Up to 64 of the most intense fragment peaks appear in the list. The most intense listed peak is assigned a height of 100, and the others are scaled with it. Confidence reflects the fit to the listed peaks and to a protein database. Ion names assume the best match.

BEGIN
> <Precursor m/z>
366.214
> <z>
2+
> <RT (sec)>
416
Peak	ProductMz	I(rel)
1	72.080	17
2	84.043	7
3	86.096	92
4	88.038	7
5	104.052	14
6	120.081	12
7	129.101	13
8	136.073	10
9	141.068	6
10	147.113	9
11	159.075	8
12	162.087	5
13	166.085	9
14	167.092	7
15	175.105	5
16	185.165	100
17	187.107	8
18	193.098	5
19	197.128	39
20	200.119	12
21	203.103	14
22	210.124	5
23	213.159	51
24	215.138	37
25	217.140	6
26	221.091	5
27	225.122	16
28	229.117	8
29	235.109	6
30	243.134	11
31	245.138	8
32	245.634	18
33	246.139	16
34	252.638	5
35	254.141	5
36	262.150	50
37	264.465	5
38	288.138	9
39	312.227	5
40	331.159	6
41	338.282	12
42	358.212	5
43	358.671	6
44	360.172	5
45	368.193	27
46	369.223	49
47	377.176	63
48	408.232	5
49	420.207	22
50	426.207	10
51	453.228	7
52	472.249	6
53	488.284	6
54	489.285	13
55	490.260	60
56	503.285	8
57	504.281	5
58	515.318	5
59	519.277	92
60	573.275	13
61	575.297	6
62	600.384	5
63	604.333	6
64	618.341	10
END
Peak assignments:
ion	m/z
y1 +K	147.113
y4 +SAD	420.207
y5 +V	519.277
y6 +V	618.341
b2 +LV	213.159
b3 +V	312.227
y1-H2O	129.101
a2	185.165
imm V	72.080
imm L/I	86.096
imm D	88.038
Peptide call: LVVSADK
Confidence: 80%
Observed mass: 730.413 Da

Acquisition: Biological source: Methylotuvimicrobium alcaliphilum 20Z. Experimental condition: material: cells; medium: Pi medium with methane. The sample was digested using trypsin. The mass spectrometer used for acquisition was 6550 iFunnel Q-TOF LC/MS.